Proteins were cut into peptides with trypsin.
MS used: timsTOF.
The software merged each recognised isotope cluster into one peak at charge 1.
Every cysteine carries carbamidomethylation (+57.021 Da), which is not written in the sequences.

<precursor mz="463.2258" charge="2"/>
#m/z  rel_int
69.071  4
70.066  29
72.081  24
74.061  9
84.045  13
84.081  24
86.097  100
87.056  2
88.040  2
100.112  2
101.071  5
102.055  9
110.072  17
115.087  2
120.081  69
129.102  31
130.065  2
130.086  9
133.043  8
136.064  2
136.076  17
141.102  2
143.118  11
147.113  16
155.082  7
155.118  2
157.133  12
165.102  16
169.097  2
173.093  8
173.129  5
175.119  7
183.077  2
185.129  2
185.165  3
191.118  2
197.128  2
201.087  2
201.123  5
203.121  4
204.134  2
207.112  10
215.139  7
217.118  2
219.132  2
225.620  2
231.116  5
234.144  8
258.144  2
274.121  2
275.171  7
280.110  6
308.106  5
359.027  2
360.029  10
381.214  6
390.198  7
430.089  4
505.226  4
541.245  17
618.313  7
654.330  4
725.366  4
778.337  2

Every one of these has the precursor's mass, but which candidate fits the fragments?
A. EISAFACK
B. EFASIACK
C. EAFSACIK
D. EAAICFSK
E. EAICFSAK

D: EAAICFSK.

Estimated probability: 99%
Labelled peaks:
* 84.045 = imm E-H2O
* 84.081 = imm K-NH3
* 86.097 = imm L/I
* 102.055 = a1
* 120.081 = imm F
* 129.102 = y1-H2O
* 130.086 = y1-NH3
* 133.043 = imm C(cam)
* 147.113 = y1
* 157.133 = internal AI-CO
* 173.093 = a2
* 183.077 = b2-H2O
* 185.129 = internal AI
* 201.087 = b2
* 217.118 = y2-NH3
* 234.144 = y2
* 274.121 = internal IC
* 280.110 = internal CF-CO
* 308.106 = internal CF
* 381.214 = y3
* 541.245 = y4
* 654.330 = y5
* 725.366 = y6